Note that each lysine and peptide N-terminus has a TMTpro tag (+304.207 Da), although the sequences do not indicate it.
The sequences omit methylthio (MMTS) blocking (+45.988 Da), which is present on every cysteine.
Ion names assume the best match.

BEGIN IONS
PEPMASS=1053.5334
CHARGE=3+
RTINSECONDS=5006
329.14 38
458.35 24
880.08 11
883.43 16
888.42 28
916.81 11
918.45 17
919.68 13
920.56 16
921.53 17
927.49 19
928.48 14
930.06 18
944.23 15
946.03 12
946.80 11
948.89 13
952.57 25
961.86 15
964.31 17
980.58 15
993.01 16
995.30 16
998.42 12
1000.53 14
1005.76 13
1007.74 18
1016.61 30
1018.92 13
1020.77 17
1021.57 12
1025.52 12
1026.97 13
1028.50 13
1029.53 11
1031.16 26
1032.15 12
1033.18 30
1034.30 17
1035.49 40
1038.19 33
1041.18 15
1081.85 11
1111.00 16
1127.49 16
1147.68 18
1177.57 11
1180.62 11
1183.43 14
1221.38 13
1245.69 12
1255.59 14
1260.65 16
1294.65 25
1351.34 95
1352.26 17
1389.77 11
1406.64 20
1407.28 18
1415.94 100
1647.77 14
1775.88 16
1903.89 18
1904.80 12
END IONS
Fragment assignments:
m/z 329.14: y3
m/z 458.35: y4
m/z 888.42: b16 2+
m/z 916.81: b17 2+
m/z 920.56: b7
m/z 952.57: b18 2+
m/z 1007.74: b20-H2O 2+
m/z 1016.61: b20 2+ or b9-H2O
m/z 1127.49: y10
m/z 1147.68: b10
m/z 1180.62: b23 2+ or y11-H2O
m/z 1255.59: y12
m/z 1260.65: b11
m/z 1294.65: b25 2+
m/z 1351.34: b26 2+
m/z 1389.77: b12
m/z 1406.64: b27-H2O 2+
m/z 1415.94: b27 2+
m/z 1647.77: b14
m/z 1775.88: b16
m/z 1903.89: b18
m/z 1904.80: b18 isotope
Match: ESAASGLGGLLEEEGAGAGAAQEEVLEPGR
Certainty: highly likely
Close rivals: none found
Elemental formula: C126[13C]7H217N35[15N]2O51 | Theoretical neutral mass: 3157.5700 Da | Matched intensity: 46% | Bonds covered: 12 of 29 | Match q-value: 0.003 | Neutral mass: 3157.578 Da | Order not shown by the fragments: E1-L7, G8-L10, G15-A16, G19-A20, A21-V25, P28-R30

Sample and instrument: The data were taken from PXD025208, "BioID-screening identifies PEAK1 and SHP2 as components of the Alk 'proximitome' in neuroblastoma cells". The sample under study is from Homo sapiens. The sample: strain: neuroblastoma cell line expressing inducible ALK-BirA*; material: cells; extract: streptavidin pull-down of biotinylated proteins. Digestion was done with trypsin. The peptide ions were fragmented by CID; the mass spectrometer was Orbitrap Fusion Lumos. Fragments were measured at unit resolution, so match them within 0.5 m/z.